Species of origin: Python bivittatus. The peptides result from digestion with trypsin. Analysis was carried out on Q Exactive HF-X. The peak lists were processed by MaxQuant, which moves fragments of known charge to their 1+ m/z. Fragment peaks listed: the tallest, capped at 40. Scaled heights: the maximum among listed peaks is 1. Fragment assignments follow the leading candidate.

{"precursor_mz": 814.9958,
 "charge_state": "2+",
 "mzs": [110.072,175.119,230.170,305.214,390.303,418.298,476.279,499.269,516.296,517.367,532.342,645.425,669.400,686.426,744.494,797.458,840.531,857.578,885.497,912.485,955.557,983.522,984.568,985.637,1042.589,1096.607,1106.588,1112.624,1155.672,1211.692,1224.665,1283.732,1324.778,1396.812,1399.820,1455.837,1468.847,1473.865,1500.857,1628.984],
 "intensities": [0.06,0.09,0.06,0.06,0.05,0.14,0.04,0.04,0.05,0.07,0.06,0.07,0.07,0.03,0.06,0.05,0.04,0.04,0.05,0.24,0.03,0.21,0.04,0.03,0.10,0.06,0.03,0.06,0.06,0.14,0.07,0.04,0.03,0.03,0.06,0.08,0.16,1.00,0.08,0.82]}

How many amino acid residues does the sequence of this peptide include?
Number of residues: 11.

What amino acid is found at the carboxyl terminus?
R, arginine.

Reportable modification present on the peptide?
Modified: yes (a TMTpro tag on the N-terminus).

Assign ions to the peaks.
y(1) at 175.12, y(4) at 516.30, y(7) at 885.50, y(8) at 984.57, y(9) at 1112.62, y(10) at 1211.69, b(1) at 418.30, b(2) at 517.37, b(3) at 645.43, b(4) at 744.49, b(5) at 857.58, b(6) at 985.64, y(4)-NH3 at 499.27, a(1) at 390.30, prec at 1628.98, whole tag at 305.21

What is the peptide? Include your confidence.
(tmtpro)-LVQVLQQPLMR
Estimated probability: 99%

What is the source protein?
Malonyl-CoA decarboxylase, mitochondrial (MLYCD, A0A9F2R1A9), residues 290 to 300.

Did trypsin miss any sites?
None.

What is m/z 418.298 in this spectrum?
m/z 418.298 is assigned as b(1), that is, the first residue (L), charge 1+.

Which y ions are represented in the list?
y1, y4, y7, y8, y9 and y10.